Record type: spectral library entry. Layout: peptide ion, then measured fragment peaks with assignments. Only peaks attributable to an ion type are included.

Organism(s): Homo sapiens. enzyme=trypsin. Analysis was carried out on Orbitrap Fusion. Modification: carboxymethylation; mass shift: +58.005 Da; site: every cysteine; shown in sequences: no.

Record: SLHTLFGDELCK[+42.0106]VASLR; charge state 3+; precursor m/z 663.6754
175.118 16 y1
332.126 13 int(CK[+42.0106])
358.222 11 y6++
375.234 38 y3
438.731 12 y7++
446.271 99 y4
495.269 16 y8++
534.295 18 b5-H2O
545.340 92 y5
552.311 19 b5
699.376 16 b6
715.448 42 y6
871.429 20 b8
876.458 100 y7
989.547 17 y8
1000.468 72 b9
1113.551 31 b10
1274.575 10 b11
Match probability: 90%

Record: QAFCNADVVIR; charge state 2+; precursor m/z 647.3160
120.080 32 imm F
172.108 18 a2
175.118 12 y1
182.091 12 b2-H2O
185.164 10 int(VI-CO)
200.103 14 b2
213.159 16 int(VI)
288.202 12 y2
314.168 6 int(DVV)
329.159 8 b3-H2O
330.146 12 b3-NH3
347.173 9 b3
387.272 16 y3
486.339 23 y4
601.367 26 y5
638.311 100 parent-H2O++
672.403 22 y6
769.426 6 y7-NH3
786.447 39 y7
790.275 6 b7-H2O
930.435 8 y8-NH3
947.461 43 y8
1094.527 55 y9
1165.553 8 y10
Match probability: 99%

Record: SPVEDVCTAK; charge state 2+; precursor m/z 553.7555
129.101 15 y1-H2O
130.085 8 y1-NH3
147.112 17 y1
157.096 48 a2
169.132 18 int(PV-CO)
185.091 41 b2
197.127 12 int(PV)
201.122 10 y2-NH3
229.118 6 int(VE)
266.148 6 b3-H2O
284.159 17 b3
290.145 8 y5++
319.197 9 y3
480.211 14 y4
501.235 7 y9-H2O++
510.237 76 y9++
544.751 8 parent-H2O++
579.279 17 y5
694.306 41 y6
805.334 9 y7-H2O
823.346 100 y7
922.413 64 y8
Match probability: 99%

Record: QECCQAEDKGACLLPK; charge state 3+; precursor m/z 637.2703
226.154 12 y2-H2O
230.112 7 a2
241.081 8 b2-NH3
244.165 68 y2
290.080 6 int(CQ)
402.095 9 b3-NH3
444.253 7 y8++
501.764 9 y9++
557.283 9 y10-H2O++
601.806 33 y11++
631.266 100 parent-H2O+++
656.835 6 y12-H2O++
657.323 14 y12-NH3++
665.835 10 y12++
746.342 25 y13++
759.399 26 y7
761.221 9 b6-H2O
762.205 7 b6-NH3
826.851 44 y14++
890.268 11 b7-H2O
1131.578 6 y10
Match probability: 99%